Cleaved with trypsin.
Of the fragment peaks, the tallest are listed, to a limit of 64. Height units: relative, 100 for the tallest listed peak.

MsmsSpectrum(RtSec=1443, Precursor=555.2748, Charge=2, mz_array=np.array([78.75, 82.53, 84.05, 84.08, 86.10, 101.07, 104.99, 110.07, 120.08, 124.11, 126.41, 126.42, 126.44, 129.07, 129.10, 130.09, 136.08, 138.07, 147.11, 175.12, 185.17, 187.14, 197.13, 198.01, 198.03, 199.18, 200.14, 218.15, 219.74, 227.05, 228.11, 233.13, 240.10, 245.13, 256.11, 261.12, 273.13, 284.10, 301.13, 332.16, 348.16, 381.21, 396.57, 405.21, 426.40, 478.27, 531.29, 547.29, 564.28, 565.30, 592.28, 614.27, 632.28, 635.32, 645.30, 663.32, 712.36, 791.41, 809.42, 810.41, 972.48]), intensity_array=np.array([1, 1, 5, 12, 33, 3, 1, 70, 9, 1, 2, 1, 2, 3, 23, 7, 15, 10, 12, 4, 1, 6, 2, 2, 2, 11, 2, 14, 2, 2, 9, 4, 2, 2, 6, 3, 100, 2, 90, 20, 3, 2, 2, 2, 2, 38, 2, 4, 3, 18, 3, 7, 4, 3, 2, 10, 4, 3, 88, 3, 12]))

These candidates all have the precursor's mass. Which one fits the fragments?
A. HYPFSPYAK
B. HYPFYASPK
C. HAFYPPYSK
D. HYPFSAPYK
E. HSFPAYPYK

A; HYPFSPYAK.

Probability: 99%
Assigned peaks: immonium K-NH3 = 84.08, immonium H = 110.07, immonium F = 120.08, y1-H2O = 129.10, y1-NH3 = 130.09, immonium Y = 136.08, y1 = 147.11, y2-H2O = 200.14, y2 = 218.15, int(YP-CO) = 233.13, int(PF) = 245.13, int(YP) = 261.12, b4++ = 273.13, b2 = 301.13, int(PFS) = 332.16, int(SPY) = 348.16, y3 = 381.21, y7++ = 405.21, y4 = 478.27, y5-H2O = 547.29, y5 = 565.30, int(PFSPY) = 592.28, b5-H2O = 614.27, b5 = 632.28, int(PFSPYA) = 663.32, y6 = 712.36, y7-H2O = 791.41, y7 = 809.42, y8 = 972.48